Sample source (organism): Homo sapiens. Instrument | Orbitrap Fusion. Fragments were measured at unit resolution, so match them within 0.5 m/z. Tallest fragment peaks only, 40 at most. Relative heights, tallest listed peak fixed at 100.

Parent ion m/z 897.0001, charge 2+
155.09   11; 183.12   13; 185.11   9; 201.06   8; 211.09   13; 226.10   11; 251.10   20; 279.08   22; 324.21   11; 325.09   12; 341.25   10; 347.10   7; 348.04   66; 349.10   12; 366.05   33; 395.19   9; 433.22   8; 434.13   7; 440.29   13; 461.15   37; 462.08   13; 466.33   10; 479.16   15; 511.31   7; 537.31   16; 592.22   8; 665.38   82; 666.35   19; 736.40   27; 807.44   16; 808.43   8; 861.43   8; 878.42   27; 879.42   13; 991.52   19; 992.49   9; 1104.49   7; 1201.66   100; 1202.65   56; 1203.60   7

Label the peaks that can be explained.
155.09 is y1, 251.10 is a2, 279.08 is b2, 324.21 is y3-NH3, 341.25 is y3, 348.04 is b3-H2O, 366.05 is b3, 395.19 is y8-H2O^2, 440.29 is y4, 461.15 is b4-H2O, 462.08 is b4-H2O iso1, 479.16 is b4, 592.22 is b5, 665.38 is y6, 666.35 is y6 iso1, 736.40 is y7, 807.44 is y8, 808.43 is y8 iso1, 861.43 is y9-NH3, 878.42 is y9, 879.42 is y9 iso1, 991.52 is y10, 992.49 is y10 iso1, 1104.49 is y11, 1201.66 is y12, 1202.65 is y12 iso1

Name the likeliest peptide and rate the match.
{"DYSLLPLLAAAPQVGEK[Label:13C(6)15N(2)]": 0.99}

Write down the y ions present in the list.
y1, y3, y4, y6, y7, y8, y9, y10, y11 and y12.

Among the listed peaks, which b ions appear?
b2, b3, b4 and b5.

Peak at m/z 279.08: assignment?
Peak m/z 279.08 -> b2: the first 2 residues (DY), charge 1+.